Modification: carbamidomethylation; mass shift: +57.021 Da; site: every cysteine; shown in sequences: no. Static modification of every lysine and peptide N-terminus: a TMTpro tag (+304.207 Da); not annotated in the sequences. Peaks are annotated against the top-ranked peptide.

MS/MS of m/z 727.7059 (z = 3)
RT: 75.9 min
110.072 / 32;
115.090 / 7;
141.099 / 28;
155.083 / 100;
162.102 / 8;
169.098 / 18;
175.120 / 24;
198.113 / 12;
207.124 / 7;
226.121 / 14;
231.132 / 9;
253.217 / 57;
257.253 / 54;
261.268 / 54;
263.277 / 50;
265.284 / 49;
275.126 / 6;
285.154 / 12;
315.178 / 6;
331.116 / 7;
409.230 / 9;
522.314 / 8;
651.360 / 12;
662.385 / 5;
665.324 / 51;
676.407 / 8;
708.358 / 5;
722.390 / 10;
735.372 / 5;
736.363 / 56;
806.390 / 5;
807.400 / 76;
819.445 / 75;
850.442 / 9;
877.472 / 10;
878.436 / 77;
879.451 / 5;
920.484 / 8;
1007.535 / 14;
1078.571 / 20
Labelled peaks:
  175.120 y1 +R
  409.230 y3 +PH
  522.314 y4 +L
  651.360 y5 +E
  722.390 y6 +A
  819.445 y7 +P
  920.484 y8 +T
  1007.535 y9 +S
  1078.571 y10 +A
  665.324 b4
  736.363 b5 +A
  807.400 b6 +A
  878.436 b7 +A
  850.442 a7
  155.083 internal-PG
  169.098 internal-AP
  110.072 H immonium
Match: MGGDAAAPGAASTPAELPHR, probability 99%
Modifications: only the fixed ones; Calculated monoisotopic mass: 2180.0969 Da; Mass error: -0.5 ppm; Share of listed intensity explained: 59%; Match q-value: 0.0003; Protein match: Lectin, mannose-binding, 1 (Lman1, A0A8C2LZ98); Position in protein: 33-52; Neutral mass: 2180.096 Da; Order not shown by the fragments: M1-D4, P8-A10, P18-H19

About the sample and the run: The sample material stems from Cricetulus griseus. Experimental condition: run type: fraction series; strain: CHO-K1 GS; material: cells; extract: tryptic peptides, high pH reversed-phase fraction; fraction: fraction 2. enzyme=trypsin. Source instrument: timsTOF Pro.